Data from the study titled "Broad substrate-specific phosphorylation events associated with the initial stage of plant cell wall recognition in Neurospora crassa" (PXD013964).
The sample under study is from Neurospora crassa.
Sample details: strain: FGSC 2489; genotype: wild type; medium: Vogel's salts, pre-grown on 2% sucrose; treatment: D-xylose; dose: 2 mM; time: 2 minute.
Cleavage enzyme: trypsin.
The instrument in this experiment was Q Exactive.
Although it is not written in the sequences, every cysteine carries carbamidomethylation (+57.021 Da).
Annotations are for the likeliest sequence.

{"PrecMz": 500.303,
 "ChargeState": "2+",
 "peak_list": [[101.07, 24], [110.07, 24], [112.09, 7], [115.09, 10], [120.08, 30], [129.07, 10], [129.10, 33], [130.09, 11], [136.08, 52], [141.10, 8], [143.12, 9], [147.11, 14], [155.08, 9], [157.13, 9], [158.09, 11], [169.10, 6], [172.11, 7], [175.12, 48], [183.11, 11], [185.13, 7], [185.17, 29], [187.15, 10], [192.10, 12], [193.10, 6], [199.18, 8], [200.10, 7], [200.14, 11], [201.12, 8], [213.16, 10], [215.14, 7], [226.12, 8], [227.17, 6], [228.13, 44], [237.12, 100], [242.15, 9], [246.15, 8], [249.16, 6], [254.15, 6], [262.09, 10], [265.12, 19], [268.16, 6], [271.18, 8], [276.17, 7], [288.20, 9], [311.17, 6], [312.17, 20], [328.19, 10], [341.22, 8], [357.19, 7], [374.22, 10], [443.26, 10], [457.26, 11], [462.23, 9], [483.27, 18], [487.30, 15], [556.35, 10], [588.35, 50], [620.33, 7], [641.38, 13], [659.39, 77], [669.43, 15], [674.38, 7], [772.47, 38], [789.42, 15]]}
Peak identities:
y1 +R: 175.12
y2 +A: 246.15
y3 +Q: 374.22
y4 +I: 487.30
y5 +T: 588.35
y6 +A: 659.39
y7 +L: 772.47
b2 +AG: 129.07
b3 +V: 228.13
b4 +L: 341.22
y1-NH3: 158.09
y3-NH3: 357.19
y6-H2O: 641.38
a2: 101.07
a3: 200.14
Imm-R-NH3: 112.09
Best hit: AGVLATIQAR
Confidence: 99%
Alternatives: nothing close
Modified residues: none; Formula: C43H78N14O13; Calculated mass: 998.5873 Da; Matched intensity: 36%; Protein match: Phytoene desaturase (al-1, P21334); Protein's organism: Neurospora crassa; Neutral mass: 998.591 Da